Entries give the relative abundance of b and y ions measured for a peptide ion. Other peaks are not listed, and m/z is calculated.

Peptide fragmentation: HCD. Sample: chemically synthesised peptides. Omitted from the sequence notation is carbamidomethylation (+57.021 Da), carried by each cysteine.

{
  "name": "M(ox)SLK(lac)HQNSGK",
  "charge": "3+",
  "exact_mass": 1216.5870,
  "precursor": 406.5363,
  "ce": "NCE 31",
  "m_z": [147.113,204.134,235.075,267.138,274.641,291.166,335.667,343.171,348.159,405.209,407.200,435.725,492.267,507.737,533.268,535.783,548.275,670.327,685.334,870.443],
  "rel": [16,21,10,7,1,25,65,4,6,24,100,76,22,3,25,16,5,26,2,1],
  "assignment": ["y1","y2","b2","y5²⁺","b4²⁺","y3","y6²⁺","b5²⁺","b3","y4","b6²⁺","y7²⁺","y8²⁺","b8²⁺","y5","y9²⁺","b4","y6","b5","y7"]
}

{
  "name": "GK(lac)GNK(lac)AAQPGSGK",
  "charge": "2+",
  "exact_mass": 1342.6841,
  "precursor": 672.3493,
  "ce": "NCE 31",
  "m_z": [147.113,204.134,258.145,291.166,315.166,348.188,429.209,445.241,450.233,515.270,543.781,573.299,643.839,644.336,700.362,715.373,771.400,899.458,915.489,1029.532,1086.554,1140.564],
  "rel": [23,25,27,4,14,5,14,100,1,1,1,7,2,18,3,20,3,4,5,6,23,1],
  "assignment": ["y1","y2","b2","y3","b3","y4","b4","y5","b8²⁺","y10²⁺","y11²⁺","y6","y12²⁺","y7","b6","y8","b7","b8","y9","y10","y11","b11"]
}

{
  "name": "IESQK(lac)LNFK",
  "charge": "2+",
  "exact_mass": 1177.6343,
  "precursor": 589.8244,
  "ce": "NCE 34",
  "m_z": [147.113,243.134,261.158,294.181,330.166,408.224,425.245,468.761,521.308,658.341,721.424,849.483,936.515,1065.557],
  "rel": [27,48,1,19,8,41,2,2,40,4,41,10,100,40],
  "assignment": ["y1","b2","y4²⁺","y2","b3","y3","y6²⁺","y7²⁺","y4","b5","y5","y6","y7","y8"]
}

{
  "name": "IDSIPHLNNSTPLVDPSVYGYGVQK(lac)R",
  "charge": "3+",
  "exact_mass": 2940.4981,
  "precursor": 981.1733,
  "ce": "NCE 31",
  "m_z": [175.119,229.118,252.150,316.150,375.235,411.727,502.762,503.294,521.769,526.287,546.278,596.801,602.362,645.328,659.383,663.346,701.870,751.404,776.430,808.918,822.447,875.462,879.468,890.473,900.960,950.494,1004.516,1026.523,1042.532,1060.537,1091.548,1140.087,1141.600,1170.579,1192.596,1228.632,1257.143,1325.685,1402.733,1440.712,1501.801,1539.780,1616.828,1652.864],
  "rel": [91,13,3,14,13,2,2,22,4,3,1,5,7,9,45,43,6,2,10,2,26,13,89,5,3,1,12,1,100,2,9,3,18,3,17,21,4,86,7,28,8,9,11,1],
  "assignment": ["y1","b2","y3²⁺","b3","y2","y6²⁺","b9²⁺","y3","y8²⁺","b5","b10²⁺","b11²⁺","y4","b12²⁺","y5","b6","b13²⁺","b14²⁺","b7","b15²⁺","y6","y15²⁺","y7","b8","b17²⁺","b18²⁺","b9","y18²⁺","y8","b20²⁺","b10","y20²⁺","y9","b22²⁺","b11","y10","y22²⁺","y11","b13","y12","b14","y13","b15","y14"]
}

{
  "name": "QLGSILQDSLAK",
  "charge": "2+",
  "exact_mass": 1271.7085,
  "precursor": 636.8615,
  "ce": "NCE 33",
  "m_z": [147.113,218.150,242.150,299.171,331.234,386.203,418.266,499.287,533.293,661.352,774.436,855.457,887.520,974.552,1031.573,1144.657],
  "rel": [54,46,40,10,11,17,26,16,36,54,100,6,22,12,83,7],
  "assignment": ["y1","y2","b2","b3","y3","b4","y4","b5","y5","y6","y7","b8","y8","y9","y10","y11"]
}

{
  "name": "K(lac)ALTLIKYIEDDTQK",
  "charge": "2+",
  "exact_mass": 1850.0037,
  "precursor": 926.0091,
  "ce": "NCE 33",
  "m_z": [147.113,272.160,385.245,486.292,599.376,683.367,1139.558,1252.642,1365.726],
  "rel": [42,100,60,95,53,21,92,81,45],
  "assignment": ["y1","b2","b3","b4","b5","y11²⁺","y9","y10","y11"]
}